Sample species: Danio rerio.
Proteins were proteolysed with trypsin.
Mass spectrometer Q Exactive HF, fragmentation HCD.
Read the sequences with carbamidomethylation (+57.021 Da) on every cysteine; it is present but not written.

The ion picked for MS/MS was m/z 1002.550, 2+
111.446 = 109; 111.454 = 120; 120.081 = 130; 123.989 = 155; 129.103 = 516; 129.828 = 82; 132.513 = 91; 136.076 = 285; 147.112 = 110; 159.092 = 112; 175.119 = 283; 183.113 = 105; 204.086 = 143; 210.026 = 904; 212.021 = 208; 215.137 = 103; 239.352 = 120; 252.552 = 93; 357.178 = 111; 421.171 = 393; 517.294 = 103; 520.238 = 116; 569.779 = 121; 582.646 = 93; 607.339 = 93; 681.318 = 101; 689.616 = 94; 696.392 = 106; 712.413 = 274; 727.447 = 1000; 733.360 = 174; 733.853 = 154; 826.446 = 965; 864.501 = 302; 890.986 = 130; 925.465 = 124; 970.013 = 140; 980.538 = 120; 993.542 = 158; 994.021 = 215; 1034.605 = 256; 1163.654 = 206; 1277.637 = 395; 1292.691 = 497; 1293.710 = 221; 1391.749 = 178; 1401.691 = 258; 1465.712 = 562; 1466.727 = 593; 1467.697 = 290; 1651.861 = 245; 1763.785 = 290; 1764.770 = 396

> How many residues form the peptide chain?
17 residues.

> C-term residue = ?
Arginine, i.e. R.

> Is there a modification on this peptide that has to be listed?
Yes, it bears cyclisation to pyroglutamate on the N-terminus.

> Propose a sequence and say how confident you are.
(pyro)-QLKPYVEEGLHPQTIIR (confidence 99%)

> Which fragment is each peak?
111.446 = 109 ?; 111.454 = 120 ?; 120.081 = 130 ?; 123.989 = 155 ?; 129.103 = 516 ?; 129.828 = 82 ?; 132.513 = 91 ?; 136.076 = 285 immonium Y; 147.112 = 110 ?; 159.092 = 112 ?; 175.119 = 283 y1; 183.113 = 105 ?; 204.086 = 143 ?; 210.026 = 904 ?; 212.021 = 208 ?; 215.137 = 103 int. TI; 239.352 = 120 ?; 252.552 = 93 ?; 357.178 = 111 ?; 421.171 = 393 ?; 517.294 = 103 ?; 520.238 = 116 ?; 569.779 = 121 ?; 582.646 = 93 ?; 607.339 = 93 ?; 681.318 = 101 ?; 689.616 = 94 ?; 696.392 = 106 y12²⁺; 712.413 = 274 b6; 727.447 = 1000 y6; 733.360 = 174 ?; 733.853 = 154 ?; 826.446 = 965 y14²⁺; 864.501 = 302 y7; 890.986 = 130 ?; 925.465 = 124 ?; 970.013 = 140 ?; 980.538 = 120 ?; 993.542 = 158 precursor-H2O²⁺; 994.021 = 215 precursor-NH3²⁺; 1034.605 = 256 y9; 1163.654 = 206 y10; 1277.637 = 395 b11; 1292.691 = 497 y11; 1293.710 = 221 ?; 1391.749 = 178 y12; 1401.691 = 258 ?; 1465.712 = 562 ?; 1466.727 = 593 ?; 1467.697 = 290 ?; 1651.861 = 245 y14; 1763.785 = 290 ?; 1764.770 = 396 ?

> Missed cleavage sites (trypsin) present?
No missed sites.

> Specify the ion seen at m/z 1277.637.
What appears at m/z 1277.637 is b11, namely the first 11 residues (QLKPYVEEGLH), charge 1+.